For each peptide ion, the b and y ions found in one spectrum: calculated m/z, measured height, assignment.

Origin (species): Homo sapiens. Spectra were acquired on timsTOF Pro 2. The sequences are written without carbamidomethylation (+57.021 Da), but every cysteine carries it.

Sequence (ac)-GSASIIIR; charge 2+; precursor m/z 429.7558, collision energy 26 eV
288.203,100 = y2
345.140,119 = b4
401.287,683 = y3
458.225,135 = b5
514.371,999 = y4
571.309,67 = b6
601.403,98 = y5
672.440,180 = y6
759.472,40 = y7

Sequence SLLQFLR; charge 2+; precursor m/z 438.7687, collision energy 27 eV
314.207,227 = b3
435.271,290 = y3
563.330,889 = y4
589.334,192 = b5
676.414,999 = y5
789.498,41 = y6

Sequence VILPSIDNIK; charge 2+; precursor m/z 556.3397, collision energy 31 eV
489.267,335 = y4
602.351,715 = y5
689.383,445 = y6
786.436,999 = y7
899.520,503 = y8
1012.604,408 = y9

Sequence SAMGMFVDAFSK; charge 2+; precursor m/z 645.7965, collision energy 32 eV
347.138,382 = b4
381.213,271 = y3
452.250,457 = y4
478.179,115 = b5
567.277,520 = y5
625.247,223 = b6
666.346,509 = y6
724.316,175 = b7
813.414,999 = y7
839.343,37 = b8
910.380,149 = b9
944.455,200 = y8
1001.476,679 = y9
1132.517,505 = y10
1144.480,89 = b11

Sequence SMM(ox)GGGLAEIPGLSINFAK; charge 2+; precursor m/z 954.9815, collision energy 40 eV
366.115,237 = b3
423.137,81 = b4
479.261,407 = y4
480.158,185 = b5
537.180,400 = b6
592.345,252 = y5
650.264,725 = b7
679.377,777 = y6
721.301,570 = b8
792.461,377 = y7
849.483,459 = y8
850.343,725 = b9
946.536,999 = y9
963.427,518 = b10
1059.620,496 = y10
1060.480,392 = b11
1117.502,185 = b12
1188.662,163 = y11
1230.586,155 = b13
1259.699,281 = y12
1429.805,81 = y14
1486.826,148 = y15
1543.848,89 = y16

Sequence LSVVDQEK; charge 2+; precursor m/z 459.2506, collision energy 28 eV
201.123,112 = b2
276.155,72 = y2
399.260,124 = b4
404.214,91 = y3
519.241,159 = y4
618.309,999 = y5
717.378,520 = y6
771.388,145 = b7
804.410,514 = y7

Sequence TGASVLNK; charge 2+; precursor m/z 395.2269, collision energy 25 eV
230.114,78 = b3
261.156,164 = y2
317.146,140 = b4
374.240,208 = y3
416.214,130 = b5
473.308,164 = y4
529.298,85 = b6
560.340,571 = y5
631.377,410 = y6
643.341,86 = b7
688.399,999 = y7

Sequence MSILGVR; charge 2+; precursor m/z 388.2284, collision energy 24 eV
331.209,218 = y3
444.293,376 = y4
445.248,119 = b4
557.377,372 = y5
644.409,999 = y6

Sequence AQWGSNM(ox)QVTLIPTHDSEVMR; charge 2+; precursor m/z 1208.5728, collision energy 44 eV
405.228,737 = y3
621.302,459 = y5
873.388,540 = y7
974.436,999 = y8
1071.489,753 = y9
1232.573,475 = b11
1345.657,868 = b12

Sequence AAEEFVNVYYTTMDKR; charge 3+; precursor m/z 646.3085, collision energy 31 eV
272.124,118 = b3
401.167,324 = b4
539.255,346 = y8^2
548.235,223 = b5
549.281,245 = y4
588.790,539 = y9^2
650.329,193 = y5
695.345,999 = y11^2
751.377,250 = y6
833.401,390 = y13^2
897.922,210 = y14^2
914.440,118 = y7
933.441,315 = y15^2
1077.503,184 = y8
1176.572,294 = y9
1290.615,162 = y10